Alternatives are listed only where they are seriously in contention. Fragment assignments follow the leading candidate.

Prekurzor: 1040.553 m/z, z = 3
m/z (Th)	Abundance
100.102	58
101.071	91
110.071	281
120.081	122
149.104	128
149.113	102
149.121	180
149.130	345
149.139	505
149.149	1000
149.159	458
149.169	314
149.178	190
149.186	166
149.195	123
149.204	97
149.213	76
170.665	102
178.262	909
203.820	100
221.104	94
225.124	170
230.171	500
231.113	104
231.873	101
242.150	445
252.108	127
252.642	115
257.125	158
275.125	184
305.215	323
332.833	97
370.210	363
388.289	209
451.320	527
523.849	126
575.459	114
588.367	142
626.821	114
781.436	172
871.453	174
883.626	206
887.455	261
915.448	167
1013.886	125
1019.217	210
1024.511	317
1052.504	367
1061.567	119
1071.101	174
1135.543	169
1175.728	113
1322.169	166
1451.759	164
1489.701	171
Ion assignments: 451.320 -> y1, 242.150 -> b2, 1052.504 -> b8, 370.210 -> b3, 305.215 -> whole tag, 1024.511 -> a8, 110.071 -> imm H, 887.455 -> a7, 1019.217 -> precursor-CH4SO+++, 883.626 -> y2, 781.436 -> y7++, 225.124 -> b2-NH3, 1135.543 -> b9-CH4SO, 915.448 -> b7, 588.367 -> y4++, 523.849 -> y3++, 120.081 -> imm F, 1175.728 -> y4, 101.071 -> imm Q
Interpretation: LQQFFNHHM[Oxidation]FVLEQEEYK[TMTpro]K[TMTpro] - very likely
Modified residues: oxidation on M9, a TMTpro tag on K18 and a TMTpro tag on K19 | Chemical formula: C132[13C]14H217N31[15N]4O38S | Backbone bonds with an ion: 9 of 18 | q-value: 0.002 | Observed mass: 3118.637 Da | Residues the ladder does not order: L1-Q2, F4-H7, M9-L12, E13-E15

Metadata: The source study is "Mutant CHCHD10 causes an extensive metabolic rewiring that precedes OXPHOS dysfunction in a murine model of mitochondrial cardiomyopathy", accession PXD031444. Organism of origin: Mus musculus. Proteolytic enzyme: trypsin. Acquired on Orbitrap Fusion Lumos with HCD.